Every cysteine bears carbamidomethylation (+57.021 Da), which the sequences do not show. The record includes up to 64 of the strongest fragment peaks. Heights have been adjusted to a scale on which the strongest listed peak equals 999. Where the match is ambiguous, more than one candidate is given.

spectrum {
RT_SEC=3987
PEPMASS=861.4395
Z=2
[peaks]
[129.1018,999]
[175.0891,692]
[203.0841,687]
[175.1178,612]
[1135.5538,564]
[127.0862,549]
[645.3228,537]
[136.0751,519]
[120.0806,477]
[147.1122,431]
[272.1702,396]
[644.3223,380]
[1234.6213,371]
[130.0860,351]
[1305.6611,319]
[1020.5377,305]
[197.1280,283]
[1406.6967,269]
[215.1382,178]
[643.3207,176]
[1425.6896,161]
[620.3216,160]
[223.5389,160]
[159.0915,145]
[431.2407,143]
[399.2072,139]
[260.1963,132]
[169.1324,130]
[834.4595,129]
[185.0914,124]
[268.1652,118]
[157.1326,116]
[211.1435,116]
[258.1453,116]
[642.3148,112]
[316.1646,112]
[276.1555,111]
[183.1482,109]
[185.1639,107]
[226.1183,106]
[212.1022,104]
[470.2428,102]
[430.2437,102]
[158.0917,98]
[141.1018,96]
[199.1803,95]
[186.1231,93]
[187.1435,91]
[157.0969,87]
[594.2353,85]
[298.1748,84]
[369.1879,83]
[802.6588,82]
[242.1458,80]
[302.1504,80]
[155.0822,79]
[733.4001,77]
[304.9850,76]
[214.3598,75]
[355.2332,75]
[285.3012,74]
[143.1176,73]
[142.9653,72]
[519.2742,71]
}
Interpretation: AMLTAVDWTLTKDEK - almost certain, 99%
Modified residues: none; Precursor mass error: -3.6 ppm; Explained intensity: 52%; Bond coverage: 12 of 14; Measured neutral mass: 1720.864 Da
Peak assignments:
- y1-H2O, 129.1018
- y1-NH3, 130.0860
- y1, 147.1122
- immonium W, 159.0915
- a2, 175.0891
- int. LT-CO, 187.1435
- int. LT-H2O, 197.1280
- b2, 203.0841
- int. LT, 215.1382
- y2-H2O, 258.1453
- y2, 276.1555
- b3, 316.1646
- b4-H2O, 399.2072
- b5-H2O, 470.2428
- y4, 519.2742
- y5, 620.3216
- y11-H2O(2+), 644.3223
- y6, 733.4001
- y7, 834.4595
- y8, 1020.5377
- y9, 1135.5538
- y10, 1234.6213
- y11, 1305.6611
- y12, 1406.6967

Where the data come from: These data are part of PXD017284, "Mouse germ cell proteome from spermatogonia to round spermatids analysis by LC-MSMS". The sample derives from Mus musculus. The sample: material: male germ cells; fraction: fraction 3. The proteins underwent trypsin digestion. For these measurements the instrument was Q Exactive HF and fragmentation was done by HCD.